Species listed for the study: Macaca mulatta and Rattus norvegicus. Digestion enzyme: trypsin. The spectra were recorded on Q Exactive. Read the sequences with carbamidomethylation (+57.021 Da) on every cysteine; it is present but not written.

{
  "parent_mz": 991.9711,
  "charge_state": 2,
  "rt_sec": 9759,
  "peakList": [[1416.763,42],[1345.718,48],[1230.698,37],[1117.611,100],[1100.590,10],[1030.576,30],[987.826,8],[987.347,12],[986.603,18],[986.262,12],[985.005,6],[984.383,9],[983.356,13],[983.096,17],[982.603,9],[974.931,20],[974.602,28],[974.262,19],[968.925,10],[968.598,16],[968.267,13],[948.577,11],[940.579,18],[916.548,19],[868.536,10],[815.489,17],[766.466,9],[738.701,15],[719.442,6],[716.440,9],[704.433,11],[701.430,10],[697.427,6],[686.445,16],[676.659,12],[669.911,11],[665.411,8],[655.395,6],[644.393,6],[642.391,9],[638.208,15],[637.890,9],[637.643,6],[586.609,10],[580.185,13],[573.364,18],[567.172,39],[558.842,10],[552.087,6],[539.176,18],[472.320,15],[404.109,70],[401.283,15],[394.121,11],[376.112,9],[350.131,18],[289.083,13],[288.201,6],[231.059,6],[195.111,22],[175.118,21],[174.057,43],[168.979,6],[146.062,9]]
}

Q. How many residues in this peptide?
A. Residues: 17.

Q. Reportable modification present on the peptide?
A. Yes, modified as follows: acetylation on the N-terminus.

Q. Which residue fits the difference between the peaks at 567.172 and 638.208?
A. Gap: 71.036 | Match: alanine (A) | Residue mass: 71.037

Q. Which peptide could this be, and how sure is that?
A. [Acetyl]-MDDYADLSNTELTALLR [high]

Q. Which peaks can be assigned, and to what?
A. 175.118 y1; 288.201 y2; 401.283 y3; 472.320 y4; 573.364 y5; 686.445 y6; 815.489 y7; 916.548 y8; 1030.576 y9; 1117.611 y10; 1230.698 y11; 1345.718 y12; 1416.763 y13; 174.057 b1; 289.083 b2; 404.109 b3; 567.172 b4; 638.208 b5; 1100.590 y10-NH3; 146.062 a1; 376.112 a3; 539.176 a4; 231.059 internal-DD; 350.131 internal-DYA; 394.121 internal-DDY